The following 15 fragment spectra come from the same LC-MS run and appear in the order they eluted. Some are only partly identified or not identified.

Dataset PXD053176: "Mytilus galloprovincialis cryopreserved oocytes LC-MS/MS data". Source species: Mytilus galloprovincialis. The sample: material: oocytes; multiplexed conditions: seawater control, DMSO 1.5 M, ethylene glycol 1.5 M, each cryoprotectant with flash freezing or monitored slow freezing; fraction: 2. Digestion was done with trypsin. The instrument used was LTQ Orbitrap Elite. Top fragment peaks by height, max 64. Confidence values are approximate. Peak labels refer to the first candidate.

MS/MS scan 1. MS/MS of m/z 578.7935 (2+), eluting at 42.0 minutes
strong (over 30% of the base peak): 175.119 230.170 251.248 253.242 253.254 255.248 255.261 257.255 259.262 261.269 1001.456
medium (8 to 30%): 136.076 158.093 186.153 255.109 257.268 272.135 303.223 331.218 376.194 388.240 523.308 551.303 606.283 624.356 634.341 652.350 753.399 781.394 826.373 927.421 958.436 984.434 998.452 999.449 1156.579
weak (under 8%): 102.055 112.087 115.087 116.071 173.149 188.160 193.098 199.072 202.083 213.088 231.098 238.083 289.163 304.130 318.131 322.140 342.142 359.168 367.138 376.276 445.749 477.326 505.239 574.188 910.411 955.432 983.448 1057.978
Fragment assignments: 175.119 y1+ +R; 289.163 y2+ +N; 376.194 y3+ +S; 505.239 y4+ +E; 606.283 y5+ +T; 826.373 y7+ +GY; 331.218 b1+ +(tmt)-T; 388.240 b2+ +G; 551.303 b3+ +Y; 652.350 b4+ +T; 781.394 b5+ +E; 158.093 y1-NH3+; 272.135 y2-NH3+; 359.168 y3-NH3+; 634.341 b4-H2O+; 303.223 a1+; 523.308 a3+; 624.356 a4+; 753.399 a5+; 1156.579 precursor+; 304.130 internal GYT-H2O; 318.131 internal TES; 322.140 internal GYT; 102.055 immonium E; 112.087 immonium R-NH3; 136.076 immonium Y; 230.170 tag ion
Peptide: (tmt)-TGYTESNR (secure)

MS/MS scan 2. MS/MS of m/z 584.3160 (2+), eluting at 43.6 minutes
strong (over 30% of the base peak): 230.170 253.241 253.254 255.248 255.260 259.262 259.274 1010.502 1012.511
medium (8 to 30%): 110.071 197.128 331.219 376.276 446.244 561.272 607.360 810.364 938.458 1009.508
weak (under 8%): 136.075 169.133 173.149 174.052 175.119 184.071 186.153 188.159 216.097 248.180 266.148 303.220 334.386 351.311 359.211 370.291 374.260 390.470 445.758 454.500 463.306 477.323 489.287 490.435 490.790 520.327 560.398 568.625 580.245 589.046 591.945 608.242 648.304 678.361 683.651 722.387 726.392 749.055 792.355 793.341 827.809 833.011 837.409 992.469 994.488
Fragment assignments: 376.276 y1+ +K(tmt); 463.306 y2+ +S; 520.327 y3+ +G; 607.360 y4+ +S; 722.387 y5+ +D; 837.409 y6+ +D; 331.219 b1+ +(tmt)-T; 446.244 b2+ +D; 561.272 b3+ +D; 648.304 b4+ +S; 792.355 b6+ +GS; 303.220 a1+; 230.170 tag ion
Peptide: (tmt)-TDDSGSK(tmt) (probable)

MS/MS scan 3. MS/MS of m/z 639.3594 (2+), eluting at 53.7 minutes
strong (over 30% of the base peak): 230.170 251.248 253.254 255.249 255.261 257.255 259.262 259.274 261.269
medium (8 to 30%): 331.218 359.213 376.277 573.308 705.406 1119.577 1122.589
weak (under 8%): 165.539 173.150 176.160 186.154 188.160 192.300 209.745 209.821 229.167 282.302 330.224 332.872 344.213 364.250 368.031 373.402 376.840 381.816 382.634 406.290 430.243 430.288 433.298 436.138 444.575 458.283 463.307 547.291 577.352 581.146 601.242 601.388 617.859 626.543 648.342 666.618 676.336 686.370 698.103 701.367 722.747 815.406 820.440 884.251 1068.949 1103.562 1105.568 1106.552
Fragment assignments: 376.277 y1+ +K(tmt); 463.307 y2+ +S; 577.352 y3+ +N; 705.406 y4+ +Q; 820.440 y5+ +D; 359.213 b1+ +(tmt)-E; 458.283 b2+ +V; 573.308 b3+ +D; 701.367 b4+ +Q; 815.406 b5+ +N; 331.218 a1+; 430.288 a2+; 230.170 tag ion
Peptide: (tmt)-EVDQNSK(tmt) (probable)

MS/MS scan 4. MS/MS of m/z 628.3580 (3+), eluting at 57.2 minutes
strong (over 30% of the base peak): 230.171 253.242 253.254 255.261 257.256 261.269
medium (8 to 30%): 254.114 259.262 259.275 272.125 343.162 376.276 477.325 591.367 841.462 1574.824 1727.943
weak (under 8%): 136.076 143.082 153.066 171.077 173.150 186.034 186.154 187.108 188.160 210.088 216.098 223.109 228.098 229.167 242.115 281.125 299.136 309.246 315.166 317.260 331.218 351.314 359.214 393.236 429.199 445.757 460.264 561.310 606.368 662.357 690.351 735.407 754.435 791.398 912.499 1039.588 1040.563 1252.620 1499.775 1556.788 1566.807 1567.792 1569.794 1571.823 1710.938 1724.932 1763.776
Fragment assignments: 376.276 y1+ +K(tmt); 477.325 y2+ +T; 606.368 y3+ +E; 735.407 y4+ +E; 359.214 b1+ +(tmt)-E; 460.264 b2+ +T; 561.310 b3+ +T; 690.351 b4+ +E; 791.398 b5+ +T; 331.218 a1+; 662.357 a4+; 230.171 tag ion
Peptide: (tmt)-ETTETK(tmt)EETK(tmt) (probable)

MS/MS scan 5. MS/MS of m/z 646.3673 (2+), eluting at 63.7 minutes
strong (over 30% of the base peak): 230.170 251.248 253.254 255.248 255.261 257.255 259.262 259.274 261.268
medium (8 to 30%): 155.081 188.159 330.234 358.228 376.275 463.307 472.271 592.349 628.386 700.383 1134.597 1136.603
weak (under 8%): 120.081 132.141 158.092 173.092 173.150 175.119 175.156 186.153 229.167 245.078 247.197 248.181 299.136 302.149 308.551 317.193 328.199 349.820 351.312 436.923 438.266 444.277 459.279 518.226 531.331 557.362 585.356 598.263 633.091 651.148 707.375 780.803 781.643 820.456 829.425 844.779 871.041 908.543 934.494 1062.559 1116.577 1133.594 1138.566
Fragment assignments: 376.275 y1+ +K(tmt); 463.307 y2+ +S; 592.349 y3+ +E; 707.375 y4+ +D; 820.456 y5+ +L; 934.494 y6+ +N; 358.228 b1+ +(tmt)-Q; 472.271 b2+ +N; 585.356 b3+ +L; 700.383 b4+ +D; 829.425 b5+ +E; 330.234 a1+; 444.277 a2+; 557.362 a3+; 230.170 tag ion
Peptide: (tmt)-QNLDESK(tmt) (probable)

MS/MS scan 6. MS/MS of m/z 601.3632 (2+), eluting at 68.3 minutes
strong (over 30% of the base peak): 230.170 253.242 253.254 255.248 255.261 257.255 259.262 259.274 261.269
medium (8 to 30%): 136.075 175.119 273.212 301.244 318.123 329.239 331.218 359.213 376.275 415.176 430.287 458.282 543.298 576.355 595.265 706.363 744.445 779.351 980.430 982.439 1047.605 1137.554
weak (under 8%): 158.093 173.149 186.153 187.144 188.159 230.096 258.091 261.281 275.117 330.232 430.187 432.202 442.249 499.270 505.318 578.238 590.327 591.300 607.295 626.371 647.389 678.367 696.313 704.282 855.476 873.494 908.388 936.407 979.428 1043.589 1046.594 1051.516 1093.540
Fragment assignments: 376.275 y1+ +K(tmt); 505.318 y2+ +E; 576.355 y3+ +A; 647.389 y4+ +A; 744.445 y5+ +P; 873.494 y6+ +E; 329.239 b1+ +(tmt)-V; 458.282 b2+ +E; 626.371 b4+ +PA; 855.476 y6-H2O+; 301.244 a1+; 430.287 a2+; 230.170 tag ion
Peptide: (tmt)-VEPAAEK(tmt) (probable)

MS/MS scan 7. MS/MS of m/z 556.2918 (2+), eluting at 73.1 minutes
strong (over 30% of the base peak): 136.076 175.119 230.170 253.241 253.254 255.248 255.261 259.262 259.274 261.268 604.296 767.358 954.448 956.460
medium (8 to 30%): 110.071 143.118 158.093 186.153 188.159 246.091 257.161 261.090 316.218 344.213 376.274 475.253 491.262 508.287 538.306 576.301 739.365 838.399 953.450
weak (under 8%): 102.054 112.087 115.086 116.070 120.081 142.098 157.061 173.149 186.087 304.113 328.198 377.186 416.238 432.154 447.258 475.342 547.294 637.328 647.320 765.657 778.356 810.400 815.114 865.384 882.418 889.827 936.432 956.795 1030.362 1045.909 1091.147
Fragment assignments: 175.119 y1+ +R; 508.287 y4+ +YAV; 637.328 y5+ +E; 344.213 b1+ +(tmt)-N; 475.253 b2+ +M; 604.296 b3+ +E; 767.358 b4+ +Y; 838.399 b5+ +A; 158.093 y1-NH3+; 257.161 y2-NH3+; 328.198 y3-NH3+; 491.262 y4-NH3+; 316.218 a1+; 447.258 a2+; 576.301 a3+; 739.365 a4+; 810.400 a5+; 102.054 immonium E; 112.087 immonium R-NH3; 136.076 immonium Y; 230.170 tag ion
Peptide: (tmt)-NMEYAVR (secure)

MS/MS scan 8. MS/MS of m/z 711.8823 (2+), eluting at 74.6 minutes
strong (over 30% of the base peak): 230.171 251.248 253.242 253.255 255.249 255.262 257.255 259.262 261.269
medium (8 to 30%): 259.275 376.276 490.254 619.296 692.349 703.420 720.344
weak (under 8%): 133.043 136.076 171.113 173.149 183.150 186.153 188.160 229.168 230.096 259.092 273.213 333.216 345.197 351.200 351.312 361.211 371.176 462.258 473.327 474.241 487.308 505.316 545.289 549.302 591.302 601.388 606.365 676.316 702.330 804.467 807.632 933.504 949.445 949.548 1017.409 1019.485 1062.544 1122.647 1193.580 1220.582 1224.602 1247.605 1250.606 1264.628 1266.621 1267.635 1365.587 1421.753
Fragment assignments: 376.276 y1+ +K(tmt); 505.316 y2+ +E; 606.365 y3+ +T; 703.420 y4+ +P; 804.467 y5+ +T; 933.504 y6+ +E; 1062.544 y7+ +E; 361.211 b1+ +(tmt)-M; 490.254 b2+ +E; 619.296 b3+ +E; 720.344 b4+ +T; 487.308 y2-H2O+; 702.330 b4-H2O+; 333.216 a1+; 462.258 a2+; 591.302 a3+; 692.349 a4+; 230.171 tag ion
Peptide: (tmt)-MEETPTEK(tmt) (secure)

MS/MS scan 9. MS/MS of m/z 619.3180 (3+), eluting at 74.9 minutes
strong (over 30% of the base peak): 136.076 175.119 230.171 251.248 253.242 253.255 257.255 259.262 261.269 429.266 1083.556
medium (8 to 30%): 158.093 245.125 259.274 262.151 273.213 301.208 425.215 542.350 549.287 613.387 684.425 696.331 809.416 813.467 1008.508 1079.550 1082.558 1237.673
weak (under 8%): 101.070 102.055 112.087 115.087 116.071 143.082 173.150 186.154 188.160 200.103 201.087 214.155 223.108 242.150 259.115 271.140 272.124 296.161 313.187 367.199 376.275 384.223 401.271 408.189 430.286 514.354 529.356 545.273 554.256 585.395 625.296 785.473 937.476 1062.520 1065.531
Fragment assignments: 175.119 y1+ +R; 430.286 b2+ +(tmt)-SI; 529.356 b3+ +V; 158.093 y1-NH3+; 102.055 immonium E; 112.087 immonium R-NH3; 136.076 immonium Y; 230.171 tag ion
Peptide: (tmt)-SIVETSRDEASNYR (uncertain)
Further peaks fit a co-eluting peptide: (tmt)-AQIAAEYSR, charge 2, m/z 619.34; its peaks: 262.151 y2+; 425.215 y3+; 429.266 b2+; 542.350 b3+; 554.256 y4+; 613.387 b4+; 625.296 y5+; 684.425 b5+; 696.331 y6+; 809.416 y7+; 813.467 b6+; 937.476 y8+

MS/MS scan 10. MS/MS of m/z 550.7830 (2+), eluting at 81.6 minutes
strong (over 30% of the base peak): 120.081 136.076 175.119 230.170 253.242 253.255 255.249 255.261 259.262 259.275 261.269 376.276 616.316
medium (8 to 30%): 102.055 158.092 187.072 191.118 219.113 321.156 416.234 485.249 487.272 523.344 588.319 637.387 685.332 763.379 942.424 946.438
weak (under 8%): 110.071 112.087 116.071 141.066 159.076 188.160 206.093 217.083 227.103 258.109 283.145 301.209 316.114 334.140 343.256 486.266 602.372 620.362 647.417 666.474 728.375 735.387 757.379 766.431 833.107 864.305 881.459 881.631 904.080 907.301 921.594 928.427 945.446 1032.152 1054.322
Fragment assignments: 175.119 y1+ +R; 485.249 y3+ +FY; 685.332 y5+ +AE; 301.209 b1+ +(tmt)-A; 416.234 b2+ +D; 487.272 b3+ +A; 616.316 b4+ +E; 763.379 b5+ +F; 158.092 y1-NH3+; 321.156 y2-NH3+; 588.319 a4+; 735.387 a5+; 316.114 internal DAE; 102.055 immonium E; 112.087 immonium R-NH3; 120.081 immonium F; 136.076 immonium Y; 230.170 tag ion
Peptide: (tmt)-ADAEFYR (secure)

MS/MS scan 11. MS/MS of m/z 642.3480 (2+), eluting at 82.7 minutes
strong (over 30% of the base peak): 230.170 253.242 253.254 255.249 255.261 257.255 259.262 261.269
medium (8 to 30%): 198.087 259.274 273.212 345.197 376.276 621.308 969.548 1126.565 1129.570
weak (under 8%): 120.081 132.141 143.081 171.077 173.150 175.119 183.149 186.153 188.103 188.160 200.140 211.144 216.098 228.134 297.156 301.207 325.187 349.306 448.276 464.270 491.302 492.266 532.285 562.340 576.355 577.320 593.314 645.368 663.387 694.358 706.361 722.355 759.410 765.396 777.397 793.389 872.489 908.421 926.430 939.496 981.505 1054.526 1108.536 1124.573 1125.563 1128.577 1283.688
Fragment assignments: 376.276 y1+ +K(tmt); 491.302 y2+ +D; 562.340 y3+ +A; 663.387 y4+ +T; 939.496 y6+ +FE; 345.197 b1+ +(tmt)-D; 492.266 b2+ +F; 621.308 b3+ +E; 722.355 b4+ +T; 793.389 b5+ +A; 908.421 b6+ +D; 464.270 a2+; 593.314 a3+; 694.358 a4+; 765.396 a5+; 1283.688 precursor+; 120.081 immonium F; 230.170 tag ion
Peptide: (tmt)-DFETADK(tmt) (probable)
Further peaks fit a co-eluting peptide: (tmt)-AFEEAEK(tmt), charge 2, m/z 641.36; its peaks: 448.276 b2+; 576.355 y3+; 577.320 b3+; 706.361 b4+; 777.397 b5+; 981.505 y6+

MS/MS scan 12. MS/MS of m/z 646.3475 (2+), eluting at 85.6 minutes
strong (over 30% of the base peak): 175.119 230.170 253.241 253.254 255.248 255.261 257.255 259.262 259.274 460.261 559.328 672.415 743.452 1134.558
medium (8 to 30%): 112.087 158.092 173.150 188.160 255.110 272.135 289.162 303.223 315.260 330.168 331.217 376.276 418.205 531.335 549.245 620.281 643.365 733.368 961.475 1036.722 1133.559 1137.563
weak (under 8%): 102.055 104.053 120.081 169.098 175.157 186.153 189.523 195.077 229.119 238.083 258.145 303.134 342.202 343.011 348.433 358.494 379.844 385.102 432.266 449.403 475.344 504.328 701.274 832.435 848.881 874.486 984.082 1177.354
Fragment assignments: 175.119 y1+ +R; 289.162 y2+ +N; 418.205 y3+ +E; 549.245 y4+ +M; 620.281 y5+ +A; 733.368 y6+ +I; 832.435 y7+ +V; 961.475 y8+ +E; 331.217 b1+ +(tmt)-T; 460.261 b2+ +E; 559.328 b3+ +V; 672.415 b4+ +I; 743.452 b5+ +A; 874.486 b6+ +M; 158.092 y1-NH3+; 272.135 y2-NH3+; 303.223 a1+; 432.266 a2+; 531.335 a3+; 342.202 internal EVI; 102.055 immonium E; 104.053 immonium M; 112.087 immonium R-NH3; 230.170 tag ion
Peptide: (tmt)-TEVIAMENR (secure)

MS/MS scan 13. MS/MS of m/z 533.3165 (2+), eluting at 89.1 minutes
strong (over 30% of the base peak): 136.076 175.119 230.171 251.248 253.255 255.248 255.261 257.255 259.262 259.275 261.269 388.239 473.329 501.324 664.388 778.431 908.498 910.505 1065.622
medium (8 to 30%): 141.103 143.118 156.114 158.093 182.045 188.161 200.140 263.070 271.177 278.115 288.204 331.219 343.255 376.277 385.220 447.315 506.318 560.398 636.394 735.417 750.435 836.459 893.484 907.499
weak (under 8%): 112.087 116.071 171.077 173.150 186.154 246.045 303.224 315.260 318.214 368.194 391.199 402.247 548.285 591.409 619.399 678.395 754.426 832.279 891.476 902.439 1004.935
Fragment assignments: 175.119 y1+ +R; 288.204 y2+ +L; 402.247 y3+ +N; 678.395 y5+ +LY; 735.417 y6+ +G; 331.219 b1+ +(tmt)-T; 388.239 b2+ +G; 501.324 b3+ +L; 664.388 b4+ +Y; 778.431 b5+ +N; 158.093 y1-NH3+; 271.177 y2-NH3+; 385.220 y3-NH3+; 548.285 y4-NH3+; 303.224 a1+; 473.329 a3+; 636.394 a4+; 750.435 a5+; 1065.622 precursor+; 391.199 internal LYN; 112.087 immonium R-NH3; 136.076 immonium Y; 230.171 tag ion
Peptide: (tmt)-TGLYNLR (secure)

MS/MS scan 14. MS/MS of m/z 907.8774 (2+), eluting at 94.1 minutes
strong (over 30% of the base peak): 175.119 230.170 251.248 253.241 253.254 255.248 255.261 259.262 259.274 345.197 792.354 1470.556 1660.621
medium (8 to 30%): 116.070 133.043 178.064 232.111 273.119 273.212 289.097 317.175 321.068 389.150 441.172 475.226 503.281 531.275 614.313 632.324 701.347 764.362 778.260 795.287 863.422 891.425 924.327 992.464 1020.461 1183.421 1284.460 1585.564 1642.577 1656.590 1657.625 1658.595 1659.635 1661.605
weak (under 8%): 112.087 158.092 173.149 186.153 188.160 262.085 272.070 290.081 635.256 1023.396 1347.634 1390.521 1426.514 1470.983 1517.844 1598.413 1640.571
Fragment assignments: 175.119 y1+ +R; 475.226 y4+ +QGD; 635.256 y5+ +C(cam); 795.287 y6+ +C(cam); 924.327 y7+ +E; 1023.396 y8+ +V; 1183.421 y9+ +C(cam); 1470.556 y11+ +WT; 345.197 b1+ +(tmt)-D; 531.275 b2+ +W; 632.324 b3+ +T; 792.354 b4+ +C(cam); 891.425 b5+ +V; 1020.461 b6+ +E; 158.092 y1-NH3+; 273.119 y2-NH3+; 778.260 y6-NH3+; 614.313 b3-H2O+; 503.281 a2+; 764.362 a4+; 863.422 a5+; 992.464 a6+; 389.150 internal C(cam)VE; 112.087 immonium R-NH3; 133.043 immonium C(cam); 230.170 tag ion
Peptide: (tmt)-DWTC(cam)VEC(cam)C(cam)QGDR (secure)

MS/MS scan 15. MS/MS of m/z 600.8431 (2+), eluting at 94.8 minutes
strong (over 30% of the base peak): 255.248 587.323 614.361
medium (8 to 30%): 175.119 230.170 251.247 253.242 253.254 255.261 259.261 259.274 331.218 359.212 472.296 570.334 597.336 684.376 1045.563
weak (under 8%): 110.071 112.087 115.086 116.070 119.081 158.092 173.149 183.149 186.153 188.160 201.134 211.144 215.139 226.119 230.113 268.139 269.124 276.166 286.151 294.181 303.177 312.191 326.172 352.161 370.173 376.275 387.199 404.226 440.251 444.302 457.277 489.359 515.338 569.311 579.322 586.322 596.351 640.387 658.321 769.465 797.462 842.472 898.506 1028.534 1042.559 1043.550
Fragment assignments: 175.119 y1+ +R; 303.177 y2+ +Q; 404.226 y3+ +T; 614.361 y5+ +PL; 842.472 y7+ +LD; 359.212 b1+ +(tmt)-E; 472.296 b2+ +L; 587.323 b3+ +D; 684.376 b4+ +P; 797.462 b5+ +L; 898.506 b6+ +T; 158.092 y1-NH3+; 286.151 y2-NH3+; 387.199 y3-NH3+; 596.351 y5-H2O+; 597.336 y5-NH3+; 569.311 b3-H2O+; 331.218 a1+; 444.302 a2+; 769.465 a5+; 183.149 internal PL-CO; 211.144 internal PL; 215.139 internal LT; 230.113 internal TQ; 294.181 internal PLT-H2O; 312.191 internal PLT; 326.172 internal LDP; 440.251 internal PLTQ; 112.087 immonium R-NH3; 230.170 tag ion
Peptide: (tmt)-ELDPLTQR (secure)